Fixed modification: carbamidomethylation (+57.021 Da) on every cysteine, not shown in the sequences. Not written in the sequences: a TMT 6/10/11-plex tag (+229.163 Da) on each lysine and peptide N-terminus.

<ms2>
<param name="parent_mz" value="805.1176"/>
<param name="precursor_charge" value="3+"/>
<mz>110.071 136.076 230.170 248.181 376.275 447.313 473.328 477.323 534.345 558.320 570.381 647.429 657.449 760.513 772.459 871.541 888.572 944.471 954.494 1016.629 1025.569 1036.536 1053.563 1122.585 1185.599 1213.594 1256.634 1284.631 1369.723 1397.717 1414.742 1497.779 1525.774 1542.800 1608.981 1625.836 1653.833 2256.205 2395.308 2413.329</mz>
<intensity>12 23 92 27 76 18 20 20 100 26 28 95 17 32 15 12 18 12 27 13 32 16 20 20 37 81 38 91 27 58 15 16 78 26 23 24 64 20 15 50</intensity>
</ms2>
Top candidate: GRDQGPNVCALQQILGTK
Estimated probability: 0.99
Calculated monoisotopic mass: 2412.3313 Da
Intensity explained: 80%
Cleavages seen: 12 of 17
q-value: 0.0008
Protein match: Periostin (POSTN, Q15063)
Residues: 36-53
Precursor neutral mass: 2412.331 Da
Residues whose order the peaks leave open: G1-D3, Q4-N7
Peak assignments: y1 at 376.275; y2 at 477.323; y3 at 534.345; y4 at 647.429; y5 at 760.513; y6 at 888.572; y7 at 1016.629; b3 at 558.320; b7 at 954.494; b8 at 1053.563; b9 at 1213.594; b10 at 1284.631; b11 at 1397.717; b12 at 1525.774; b13 at 1653.833; y6-NH3 at 871.541; b8-NH3 at 1036.536; a8 at 1025.569; a9 at 1185.599; a10 at 1256.634; a11 at 1369.723; a12 at 1497.779; a13 at 1625.836; precursor at 2413.329; whole tag at 230.170

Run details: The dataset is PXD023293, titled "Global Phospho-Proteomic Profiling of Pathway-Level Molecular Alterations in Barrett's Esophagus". Species: Homo sapiens. Recorded for this sample: material: esophageal biopsy; multiplexed: Barrett's esophagus, paired adjacent normal and non-Barrett's control biopsies. Protease: trypsin. The spectra were recorded on Q Exactive HF-X. Fragments with a clear isotope pattern were recalculated as singly charged ions.